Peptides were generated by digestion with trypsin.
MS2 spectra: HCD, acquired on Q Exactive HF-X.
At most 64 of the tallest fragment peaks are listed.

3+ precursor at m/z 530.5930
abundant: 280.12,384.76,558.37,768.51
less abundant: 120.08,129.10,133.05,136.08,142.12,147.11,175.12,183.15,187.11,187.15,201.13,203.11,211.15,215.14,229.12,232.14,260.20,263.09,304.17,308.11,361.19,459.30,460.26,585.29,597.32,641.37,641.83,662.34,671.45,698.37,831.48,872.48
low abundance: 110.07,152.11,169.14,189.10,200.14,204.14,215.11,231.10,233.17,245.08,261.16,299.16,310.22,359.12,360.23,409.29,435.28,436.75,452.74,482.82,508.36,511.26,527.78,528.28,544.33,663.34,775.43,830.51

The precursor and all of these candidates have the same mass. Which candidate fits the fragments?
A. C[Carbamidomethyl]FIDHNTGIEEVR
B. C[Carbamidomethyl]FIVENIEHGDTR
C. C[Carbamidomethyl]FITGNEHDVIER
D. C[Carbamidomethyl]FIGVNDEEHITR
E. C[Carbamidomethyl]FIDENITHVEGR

Candidate E. Matches (b and y ions) = 5 for A, 4 for B, 5 for C, 4 for D and 11 for E.

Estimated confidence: 99%
Peak assignments:
175.12  y(1) +R
232.14  y(2) +G
361.19  y(3) +E
460.26  y(4) +V
597.32  y(5) +H
299.16  y(5)^2
698.37  y(6) +T
527.78  y(9)^2 +ENI
585.29  y(10)^2 +D
641.83  y(11)^2 +I
308.11  b(2) +C[Carbamidomethyl]F
133.05  a(1)
280.12  a(2)
359.12  internal DEN
110.07  imm H
120.08  imm F
528.28  y(9)^2 iso1